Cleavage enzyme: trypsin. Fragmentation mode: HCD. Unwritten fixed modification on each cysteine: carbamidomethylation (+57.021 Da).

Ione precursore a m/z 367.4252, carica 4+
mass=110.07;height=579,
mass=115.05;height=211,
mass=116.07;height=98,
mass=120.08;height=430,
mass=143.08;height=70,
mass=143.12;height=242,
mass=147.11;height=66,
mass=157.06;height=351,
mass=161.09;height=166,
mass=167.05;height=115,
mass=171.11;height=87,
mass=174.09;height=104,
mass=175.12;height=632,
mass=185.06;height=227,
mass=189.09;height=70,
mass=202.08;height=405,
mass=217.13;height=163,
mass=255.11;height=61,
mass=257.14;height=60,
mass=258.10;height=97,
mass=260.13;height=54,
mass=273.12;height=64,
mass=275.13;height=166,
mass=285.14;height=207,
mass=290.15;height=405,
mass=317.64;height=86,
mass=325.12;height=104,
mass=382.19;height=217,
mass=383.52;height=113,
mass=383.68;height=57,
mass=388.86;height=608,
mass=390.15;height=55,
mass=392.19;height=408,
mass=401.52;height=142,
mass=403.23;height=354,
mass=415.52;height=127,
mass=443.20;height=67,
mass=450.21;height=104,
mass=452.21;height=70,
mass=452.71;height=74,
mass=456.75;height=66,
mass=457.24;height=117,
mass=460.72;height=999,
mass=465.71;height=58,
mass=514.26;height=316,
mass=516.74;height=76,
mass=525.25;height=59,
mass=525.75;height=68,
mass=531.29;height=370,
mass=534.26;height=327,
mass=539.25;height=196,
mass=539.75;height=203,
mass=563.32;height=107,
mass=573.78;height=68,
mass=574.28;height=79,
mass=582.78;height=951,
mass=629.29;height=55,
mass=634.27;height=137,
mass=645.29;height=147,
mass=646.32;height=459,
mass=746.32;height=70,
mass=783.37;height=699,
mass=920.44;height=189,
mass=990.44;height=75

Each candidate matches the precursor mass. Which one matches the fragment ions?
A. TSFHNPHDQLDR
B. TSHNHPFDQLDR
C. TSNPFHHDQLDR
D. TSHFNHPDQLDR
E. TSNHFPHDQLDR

C: TSNPFHHDQLDR. Matched b and y ions by option: 8 for A, 6 for B, 13 for C, 6 for D and 10 for E.

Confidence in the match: secure
Peak annotations: y7++ 460.72 | y9++ 582.78 | y6 783.37 | y1 175.12 | y9+++ 388.86 | imm. H 110.07 | y5 646.32 | imm. F 120.08 | y6++ 392.19 | y2 290.15 | internal SN 202.08 | y4 531.29 | y3 403.23 | y8++ 534.26 | y4-NH3 514.26 | internal PFH 382.19 | internal FH 285.14 | y7 920.44 | internal HH 275.13 | a2 161.09 | internal PFHHD 634.27 | internal SN-CO 174.09 | y9-H2O++ isotope 574.28 | y7-NH3++ isotope 452.71 | b2 189.09 | y7-NH3++ 452.21 | y9-H2O++ 573.78 | y8-NH3++ 525.75 | y2-NH3 273.12 | y4-H2O++ 257.14 | y8-H2O++ 525.25 | y6-NH3++ 383.68 | internal HHD 390.15 | y5-NH3 629.29